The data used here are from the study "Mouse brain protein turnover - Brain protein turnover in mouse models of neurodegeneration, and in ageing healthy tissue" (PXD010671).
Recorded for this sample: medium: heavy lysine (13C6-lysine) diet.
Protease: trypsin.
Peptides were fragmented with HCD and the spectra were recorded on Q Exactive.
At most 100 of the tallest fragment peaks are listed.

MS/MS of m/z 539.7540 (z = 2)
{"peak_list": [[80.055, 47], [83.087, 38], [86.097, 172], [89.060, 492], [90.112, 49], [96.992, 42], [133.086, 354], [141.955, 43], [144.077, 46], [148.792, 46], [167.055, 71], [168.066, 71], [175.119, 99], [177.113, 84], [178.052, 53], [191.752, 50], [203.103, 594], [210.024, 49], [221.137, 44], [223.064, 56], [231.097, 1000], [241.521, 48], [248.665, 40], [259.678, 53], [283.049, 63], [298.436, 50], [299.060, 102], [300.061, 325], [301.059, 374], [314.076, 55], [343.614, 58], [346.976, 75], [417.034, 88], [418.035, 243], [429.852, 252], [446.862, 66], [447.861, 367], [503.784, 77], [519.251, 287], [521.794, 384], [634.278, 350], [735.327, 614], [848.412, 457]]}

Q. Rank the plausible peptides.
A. TELTDASGER
Assignment confidence: firm, 99%

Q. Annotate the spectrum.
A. 86.097 [imm. L/I] | 175.119 [y1] | 203.103 [a2] | 231.097 [b2] | 519.251 [y5] | 634.278 [y6] | 735.327 [y7] | 848.412 [y8]

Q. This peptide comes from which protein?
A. Disco-interacting protein 2 homolog A (Dip2a, Q8BWT5), residues 1391 to 1400.

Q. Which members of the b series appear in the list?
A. b2.

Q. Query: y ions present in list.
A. y1, y5, y6, y7 and y8.